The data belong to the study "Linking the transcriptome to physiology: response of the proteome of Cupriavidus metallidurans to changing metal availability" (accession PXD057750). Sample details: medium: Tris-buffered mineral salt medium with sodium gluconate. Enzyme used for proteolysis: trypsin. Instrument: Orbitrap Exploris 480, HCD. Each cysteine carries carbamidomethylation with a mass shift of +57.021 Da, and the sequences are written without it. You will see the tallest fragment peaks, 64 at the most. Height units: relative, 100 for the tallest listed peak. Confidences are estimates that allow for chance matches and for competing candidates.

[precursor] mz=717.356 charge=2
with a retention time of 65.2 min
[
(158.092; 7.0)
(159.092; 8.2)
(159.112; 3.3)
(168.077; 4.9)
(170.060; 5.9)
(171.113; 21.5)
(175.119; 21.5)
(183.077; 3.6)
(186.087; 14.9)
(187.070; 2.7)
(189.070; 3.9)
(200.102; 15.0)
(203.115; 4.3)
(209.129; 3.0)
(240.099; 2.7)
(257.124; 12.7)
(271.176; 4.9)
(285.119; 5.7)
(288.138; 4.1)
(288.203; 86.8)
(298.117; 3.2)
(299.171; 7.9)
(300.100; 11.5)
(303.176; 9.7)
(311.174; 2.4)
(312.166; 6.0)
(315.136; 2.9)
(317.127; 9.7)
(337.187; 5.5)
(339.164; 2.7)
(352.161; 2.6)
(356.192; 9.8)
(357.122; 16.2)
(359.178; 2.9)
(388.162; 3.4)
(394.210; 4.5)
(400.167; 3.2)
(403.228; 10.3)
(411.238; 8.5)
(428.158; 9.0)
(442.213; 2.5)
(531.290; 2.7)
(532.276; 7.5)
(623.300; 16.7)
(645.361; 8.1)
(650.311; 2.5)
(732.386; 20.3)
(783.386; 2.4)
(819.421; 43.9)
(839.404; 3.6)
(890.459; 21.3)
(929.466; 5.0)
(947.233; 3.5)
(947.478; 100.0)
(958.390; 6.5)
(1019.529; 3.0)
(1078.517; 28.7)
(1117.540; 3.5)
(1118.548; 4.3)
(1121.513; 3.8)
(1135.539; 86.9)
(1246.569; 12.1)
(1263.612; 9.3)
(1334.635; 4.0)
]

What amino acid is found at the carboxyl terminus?
R = arginine.

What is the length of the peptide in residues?
It has 14 residues.

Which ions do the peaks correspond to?
- 175.119: y1
- 288.203: y2
- 403.228: y3
- 532.276: y4
- 645.361: y5
- 732.386: y6
- 819.421: y7
- 890.459: y8
- 947.478: y9
- 1078.517: y10
- 1135.539: y11
- 1334.635: y13
- 171.113: b2
- 299.171: b3
- 356.192: b4
- 158.092: y1-NH3
- 929.466: y9-H2O
- 1117.540: y11-H2O
- 1246.569: y12-NH3
- 623.300: y12-H2O²⁺
- 339.164: b4-NH3
- 271.176: a3
- 186.087: int. QG
- 189.070: int. GM
- 200.102: int. AQ
- 257.124: int. AQG
- 317.127: int. QGM
- 388.162: int. AQGM
- 1118.548: y11-H2O iso1

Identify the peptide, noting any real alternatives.
1) VAQGMGASSLEDLR	99%

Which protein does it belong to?
3-octaprenyl-4-hydroxybenzoate carboxy-lyase (ubiD, Q1LJV5), residues 75 to 88.

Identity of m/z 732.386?
m/z 732.386, ion y6, the last 6 residues (SLEDLR), charge 1+.

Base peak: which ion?
m/z 947.478 is identified as y9, representing the last 9 residues (GASSLEDLR), charge 1+.

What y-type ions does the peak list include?
y1, y2, y3, y4, y5, y6, y7, y8, y9, y10, y11 and y13.